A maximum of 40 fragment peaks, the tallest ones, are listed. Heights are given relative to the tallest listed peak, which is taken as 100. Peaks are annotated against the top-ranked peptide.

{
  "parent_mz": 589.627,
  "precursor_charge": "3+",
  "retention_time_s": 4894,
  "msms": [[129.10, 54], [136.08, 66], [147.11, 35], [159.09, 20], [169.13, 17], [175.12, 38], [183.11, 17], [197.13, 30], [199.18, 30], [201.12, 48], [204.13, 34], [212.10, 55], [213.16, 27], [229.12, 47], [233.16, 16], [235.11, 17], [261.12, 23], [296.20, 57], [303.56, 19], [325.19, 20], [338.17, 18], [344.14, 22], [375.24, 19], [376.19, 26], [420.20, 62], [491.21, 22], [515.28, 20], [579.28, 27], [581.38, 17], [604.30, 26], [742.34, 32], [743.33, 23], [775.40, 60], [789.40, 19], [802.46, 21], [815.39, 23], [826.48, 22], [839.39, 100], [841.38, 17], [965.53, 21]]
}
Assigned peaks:
y1	147.11
y2	204.13
y5	579.28
y6	742.34
y7	839.39
y7 2+	420.20
b2	229.12
b5	604.30
b7	815.39
y1-H2O	129.10
y5-CH4SO	515.28
y7-CH4SO	775.40
a2	201.12
int. PNL	325.19
int. DLD	344.14
int. LDF	376.19
int. DLDF	491.21
imm. Y	136.08
Ranked matches:
  LDLDFPNLPYLM[Oxidation]DGK, 0.99
Mods: oxidation on M12 | Elemental formula: C81H123N17O25S | Calculated monoisotopic mass: 1765.8597 Da | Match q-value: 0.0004 | Source protein: Glutathione S-transferase (GSTM3, Q2KIV8)

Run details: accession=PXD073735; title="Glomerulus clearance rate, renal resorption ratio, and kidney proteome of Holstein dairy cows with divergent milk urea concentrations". Origin (species): Bos taurus. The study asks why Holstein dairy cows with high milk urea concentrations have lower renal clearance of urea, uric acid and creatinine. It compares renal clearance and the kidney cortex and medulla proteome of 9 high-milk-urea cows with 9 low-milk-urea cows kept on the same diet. The sample: strain: German Holstein; material: kidney cortex and medulla; medium: total mixed ration, 15% crude protein. Enzyme used for proteolysis: trypsin. Which instrument? Q Exactive HF.